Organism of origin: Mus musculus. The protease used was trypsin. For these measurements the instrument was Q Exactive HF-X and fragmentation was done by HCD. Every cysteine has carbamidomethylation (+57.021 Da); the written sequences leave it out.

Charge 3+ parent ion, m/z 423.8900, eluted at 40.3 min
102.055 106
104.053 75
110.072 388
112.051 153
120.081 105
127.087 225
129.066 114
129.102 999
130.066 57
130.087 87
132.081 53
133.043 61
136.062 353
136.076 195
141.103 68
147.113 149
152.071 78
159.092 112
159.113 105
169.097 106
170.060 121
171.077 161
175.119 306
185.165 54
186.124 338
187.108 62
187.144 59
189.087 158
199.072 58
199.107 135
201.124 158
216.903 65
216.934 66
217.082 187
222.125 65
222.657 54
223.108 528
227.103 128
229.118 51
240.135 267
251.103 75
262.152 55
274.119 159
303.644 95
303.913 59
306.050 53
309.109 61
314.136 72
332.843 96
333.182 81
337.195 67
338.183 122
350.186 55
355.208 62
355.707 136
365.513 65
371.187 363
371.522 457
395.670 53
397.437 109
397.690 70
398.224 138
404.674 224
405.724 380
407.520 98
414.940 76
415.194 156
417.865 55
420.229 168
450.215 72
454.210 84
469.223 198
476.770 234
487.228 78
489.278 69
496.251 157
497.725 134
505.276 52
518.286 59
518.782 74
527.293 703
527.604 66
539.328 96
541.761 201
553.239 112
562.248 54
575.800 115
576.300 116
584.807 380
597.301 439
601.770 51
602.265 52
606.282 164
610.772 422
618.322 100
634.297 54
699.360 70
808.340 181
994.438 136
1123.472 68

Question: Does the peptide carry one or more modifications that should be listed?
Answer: No, nothing to report.

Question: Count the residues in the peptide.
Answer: The peptide is 10 residues long.

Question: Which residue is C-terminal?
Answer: Arginine, R.

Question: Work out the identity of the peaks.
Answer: 527.293 [y8++], 110.072 [imm. H], 584.807 [y9++], 175.119 [y1], 476.770 [y7++], 404.674 [b7-H2O++], 217.082 [b2], 808.340 [b7-H2O], 420.229 [y6++], 189.087 [a2], 355.707 [y5++], 576.300 [y9-NH3++], 575.800 [y9-H2O++], 102.055 [imm. E], 518.782 [y8-NH3++], 518.286 [y8-H2O++], 199.072 [b2-H2O], 222.657 [y3++]

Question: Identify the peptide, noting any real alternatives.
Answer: TDTLEHELRR
Probability correct: 0.99

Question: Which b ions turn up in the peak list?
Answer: b2.